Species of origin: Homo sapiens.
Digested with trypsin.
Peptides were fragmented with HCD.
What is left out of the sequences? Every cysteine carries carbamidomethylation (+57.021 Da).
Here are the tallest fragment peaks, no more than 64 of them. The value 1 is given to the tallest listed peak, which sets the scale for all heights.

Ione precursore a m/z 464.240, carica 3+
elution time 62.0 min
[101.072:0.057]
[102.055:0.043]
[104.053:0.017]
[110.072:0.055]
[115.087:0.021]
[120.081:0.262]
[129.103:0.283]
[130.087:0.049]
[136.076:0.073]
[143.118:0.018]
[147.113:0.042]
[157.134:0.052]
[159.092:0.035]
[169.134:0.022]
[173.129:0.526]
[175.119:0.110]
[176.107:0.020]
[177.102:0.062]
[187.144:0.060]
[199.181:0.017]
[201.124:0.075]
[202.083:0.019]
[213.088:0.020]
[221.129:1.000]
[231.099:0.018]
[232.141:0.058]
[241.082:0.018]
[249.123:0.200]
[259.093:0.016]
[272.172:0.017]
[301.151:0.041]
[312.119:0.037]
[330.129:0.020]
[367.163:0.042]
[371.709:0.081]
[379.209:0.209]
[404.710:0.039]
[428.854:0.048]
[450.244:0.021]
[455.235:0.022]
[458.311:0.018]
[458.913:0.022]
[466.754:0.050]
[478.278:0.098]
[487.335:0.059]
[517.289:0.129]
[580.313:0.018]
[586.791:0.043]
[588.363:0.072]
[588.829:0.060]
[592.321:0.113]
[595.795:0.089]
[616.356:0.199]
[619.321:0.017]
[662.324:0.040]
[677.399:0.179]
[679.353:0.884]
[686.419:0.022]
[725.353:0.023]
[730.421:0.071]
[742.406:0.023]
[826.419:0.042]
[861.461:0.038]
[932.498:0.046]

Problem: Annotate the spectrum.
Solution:
  147.113 y1
  487.335 y4
  730.421 y6
  861.461 y7
  932.498 y8
  466.754 y8 2+
  595.795 y10 2+
  201.124 b2
  129.103 y1-H2O
  130.087 y1-NH3
  586.791 y10-H2O 2+
  173.129 a2
  102.055 immonium E
  104.053 immonium M

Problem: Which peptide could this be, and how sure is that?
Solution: SIEEAMNEIRAK
Probability correct: 99%
Also possible: none close

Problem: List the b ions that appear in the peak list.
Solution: b2.